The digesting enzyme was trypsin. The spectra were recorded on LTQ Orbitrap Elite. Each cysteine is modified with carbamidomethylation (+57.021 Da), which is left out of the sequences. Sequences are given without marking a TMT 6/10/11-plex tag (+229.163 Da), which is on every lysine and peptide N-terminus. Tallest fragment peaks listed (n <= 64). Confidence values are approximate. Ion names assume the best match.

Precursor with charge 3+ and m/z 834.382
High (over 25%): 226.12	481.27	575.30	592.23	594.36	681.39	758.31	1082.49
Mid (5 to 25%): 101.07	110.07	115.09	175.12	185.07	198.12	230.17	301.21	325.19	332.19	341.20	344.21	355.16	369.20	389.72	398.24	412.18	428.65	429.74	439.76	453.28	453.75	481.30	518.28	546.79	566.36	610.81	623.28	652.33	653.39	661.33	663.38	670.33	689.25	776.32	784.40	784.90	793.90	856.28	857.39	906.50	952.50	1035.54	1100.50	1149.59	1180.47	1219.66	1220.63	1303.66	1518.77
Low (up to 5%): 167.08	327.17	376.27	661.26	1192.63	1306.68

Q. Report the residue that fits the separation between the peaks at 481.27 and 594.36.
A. A gap of 113.09 fits leucine or isoleucine (L/I), residue mass 113.08.

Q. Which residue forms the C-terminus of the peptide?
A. That is arginine (R).

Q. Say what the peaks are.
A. y1+ +R = 175.12; y4+ +PCC = 592.23; y6+ +PS[+79.9663] = 856.28; y6++ = 428.65; y9+ +PQV = 1180.47; b1+ +N = 344.21; b2+ +H = 481.27; b3+ +L = 594.36; b4+ +S = 681.39; b4++ = 341.20; b5++ +P = 389.72; b6+ +Q = 906.50; b6++ = 453.75; b7+ +E = 1035.54; b7++ = 518.28; b8++ +G = 546.79; b9+ +G = 1149.59; b9++ = 575.30; b10+ +A = 1220.63; b10++ = 610.81; b11++ +T = 661.33; y5-H3PO4+ = 661.26; y6-H3PO4+ = 758.31; y9-H3PO4+ = 1082.49; b4-H2O+ = 663.38; b4-H2O++ = 332.19; b11-H2O+ = 1303.66; b11-H2O++ = 652.33; a2+ = 453.28; a3+ = 566.36; a4+ = 653.39; a10+ = 1192.63; internal PQ-CO = 198.12; internal PQ = 226.12; internal PQV = 325.19; internal TPQ = 327.17; internal PQE = 355.16; internal PQEG = 412.18; immonium Q = 101.07; immonium H = 110.07; intact tag = 230.17

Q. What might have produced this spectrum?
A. NHLSPQEGGATPQVPS[+79.9663]PCCR
Match probability: 99%

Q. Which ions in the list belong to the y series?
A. y1, y4, y6 and y9.